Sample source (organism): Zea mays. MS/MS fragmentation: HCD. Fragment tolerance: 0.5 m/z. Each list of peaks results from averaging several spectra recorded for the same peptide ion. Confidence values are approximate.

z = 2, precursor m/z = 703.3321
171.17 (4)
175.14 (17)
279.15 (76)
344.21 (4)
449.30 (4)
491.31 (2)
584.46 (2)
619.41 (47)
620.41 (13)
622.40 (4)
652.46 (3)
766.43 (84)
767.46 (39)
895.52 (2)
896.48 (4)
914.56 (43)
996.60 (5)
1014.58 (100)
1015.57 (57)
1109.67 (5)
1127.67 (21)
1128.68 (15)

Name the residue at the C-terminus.
Arginine, symbol R.

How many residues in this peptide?
It has 11 residues.

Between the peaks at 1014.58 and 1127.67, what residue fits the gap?
A residue mass of 113.08, that of leucine or isoleucine (L/I), matches the observed gap of 113.09.

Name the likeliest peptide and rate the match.
1. DYLTFFC(cam)LGNR (0.99)

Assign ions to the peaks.
y1 = 175.14; b2 = 279.15; y5 = 619.41; y5 iso1 = 620.41; b5-H2O = 622.40; y6 = 766.43; y6 iso1 = 767.46; y7-H2O = 895.52; y7-NH3 = 896.48; y8-H2O = 996.60; y8 = 1014.58; y8 iso1 = 1015.57; y9-H2O = 1109.67; y9 = 1127.67; y9 iso1 = 1128.68

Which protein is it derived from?
Phospholipase D alpha 1 (PLD1, Q43270), residues 619 to 629.

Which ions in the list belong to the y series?
y1, y5, y6, y8 and y9.

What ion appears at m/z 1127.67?
Ion: y9. m/z: 1127.67. Corresponds to the last 9 residues (LTFFCLGNR), charge 1+.

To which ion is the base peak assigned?
The signal at m/z 1014.58 is annotated y8: the last 8 residues (TFFCLGNR), charge 1+.